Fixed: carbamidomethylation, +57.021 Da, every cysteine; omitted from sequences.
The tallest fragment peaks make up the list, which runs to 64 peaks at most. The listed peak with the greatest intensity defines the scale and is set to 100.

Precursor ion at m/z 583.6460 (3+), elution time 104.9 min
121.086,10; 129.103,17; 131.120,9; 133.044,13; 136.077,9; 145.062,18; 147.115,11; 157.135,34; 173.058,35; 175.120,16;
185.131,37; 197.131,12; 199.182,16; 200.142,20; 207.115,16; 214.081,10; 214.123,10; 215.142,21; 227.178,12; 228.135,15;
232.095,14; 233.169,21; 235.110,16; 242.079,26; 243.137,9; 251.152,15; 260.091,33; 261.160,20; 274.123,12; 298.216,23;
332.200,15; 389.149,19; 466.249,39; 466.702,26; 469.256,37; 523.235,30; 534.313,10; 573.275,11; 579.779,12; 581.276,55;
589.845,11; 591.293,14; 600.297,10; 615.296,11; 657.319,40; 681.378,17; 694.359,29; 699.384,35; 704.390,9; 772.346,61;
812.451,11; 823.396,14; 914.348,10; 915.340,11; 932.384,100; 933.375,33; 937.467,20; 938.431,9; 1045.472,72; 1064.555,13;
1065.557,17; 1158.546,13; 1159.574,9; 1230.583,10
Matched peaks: 175.120 -> y1 +R; 466.249 -> y4 +SGF; 581.276 -> y5 +D; 694.359 -> y6 +L; 823.396 -> y7 +E; 251.152 -> b2 +LH; 699.384 -> b6; 812.451 -> b7 +I; 534.313 -> b5-H2O; 681.378 -> b6-H2O
ID: LHISTFINELDSGFR [0.99]
Share of listed intensity explained: 18%
Protein match: Translin (TSN, Q15631)
Residues: 168-182
Precursor neutral mass: 1747.916 Da
Order taken from the database: L1-H2, I3-F6, S12-F14

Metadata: The sample was obtained from Homo sapiens. Recorded for this sample: strain: HK-2; material: cells. Peptides were produced with trypsin as the protease. Fragmentation by HCD; spectra measured on Q Exactive.